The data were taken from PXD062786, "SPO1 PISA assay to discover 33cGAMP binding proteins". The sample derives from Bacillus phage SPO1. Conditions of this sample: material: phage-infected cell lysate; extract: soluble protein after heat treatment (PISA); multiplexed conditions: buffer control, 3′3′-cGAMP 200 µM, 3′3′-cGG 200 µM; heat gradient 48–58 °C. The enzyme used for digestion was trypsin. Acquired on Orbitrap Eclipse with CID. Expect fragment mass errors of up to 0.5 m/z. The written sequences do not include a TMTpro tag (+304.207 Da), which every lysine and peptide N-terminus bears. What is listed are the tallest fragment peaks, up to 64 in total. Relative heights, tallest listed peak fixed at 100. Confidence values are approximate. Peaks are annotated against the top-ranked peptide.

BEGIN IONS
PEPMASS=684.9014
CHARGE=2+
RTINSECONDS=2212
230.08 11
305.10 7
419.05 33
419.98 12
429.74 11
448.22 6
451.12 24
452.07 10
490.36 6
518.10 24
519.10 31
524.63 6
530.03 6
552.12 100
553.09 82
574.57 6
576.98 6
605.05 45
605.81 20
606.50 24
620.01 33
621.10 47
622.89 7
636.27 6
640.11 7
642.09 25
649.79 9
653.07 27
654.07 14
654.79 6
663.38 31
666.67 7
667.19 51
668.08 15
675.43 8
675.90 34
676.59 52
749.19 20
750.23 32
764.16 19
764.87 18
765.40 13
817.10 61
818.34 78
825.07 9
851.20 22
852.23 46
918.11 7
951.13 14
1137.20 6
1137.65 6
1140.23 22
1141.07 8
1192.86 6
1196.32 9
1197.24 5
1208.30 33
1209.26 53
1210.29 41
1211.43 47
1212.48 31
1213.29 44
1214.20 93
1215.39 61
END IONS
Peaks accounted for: {"451.12": "y1", "552.12": "y2", "667.19": "y3", "764.16": "y4", "851.20": "y5", "419.05": "b1", "518.10": "b2", "605.05": "b3", "817.10": "b5", "675.90": "p-H2O++", "419.98": "b1 13C", "452.07": "y1 13C", "668.08": "y3 13C"}
Interpretation: NVSPDTK (confidence 99%)
PTMs: only the fixed ones; Molecular formula: C47[13C]14H103N11[15N]4O19; Calculated mass: 1367.7906 Da; Error: -1.7 ppm; Share of listed intensity explained: 27%; Cleavages seen: 6 of 6; Precursor neutral mass: 1367.788 Da; Residues whose order the peaks leave open: none